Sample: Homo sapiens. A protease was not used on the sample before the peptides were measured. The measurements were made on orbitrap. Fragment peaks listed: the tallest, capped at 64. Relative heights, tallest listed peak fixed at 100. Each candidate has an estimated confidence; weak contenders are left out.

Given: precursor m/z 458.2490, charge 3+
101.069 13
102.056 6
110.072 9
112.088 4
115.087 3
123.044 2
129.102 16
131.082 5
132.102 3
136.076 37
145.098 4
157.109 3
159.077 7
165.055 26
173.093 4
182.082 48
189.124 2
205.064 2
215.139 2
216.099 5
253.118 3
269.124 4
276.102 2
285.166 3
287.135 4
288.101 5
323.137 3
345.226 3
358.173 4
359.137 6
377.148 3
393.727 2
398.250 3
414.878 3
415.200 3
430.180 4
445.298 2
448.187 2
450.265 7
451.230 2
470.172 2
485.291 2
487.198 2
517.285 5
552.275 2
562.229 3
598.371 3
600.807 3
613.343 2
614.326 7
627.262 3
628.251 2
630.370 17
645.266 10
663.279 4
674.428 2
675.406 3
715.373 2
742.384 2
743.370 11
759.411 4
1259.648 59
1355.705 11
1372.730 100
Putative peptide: RQLSEEERGRL - 0.90
Molecular formula: C55H97N21O20
Calculated mass: 1371.7219 Da
Mass error: +2.4 ppm
Intensity explained: 32%
Taxon: Homo sapiens
Residues the ladder does not order: R1-Q2, S4-E5, E7-R8, G9-R10
Matched peaks: 102.056: E immonium, 112.088: R-NH3 immonium, 132.102: y1, 285.166: b2, 345.226: y3, 398.250: b3, 613.343: y5-NH3, 614.326: b5, 630.370: y5, 715.373: a6, 742.384: y6-NH3, 743.370: b6, 759.411: y6, 1372.730: precursor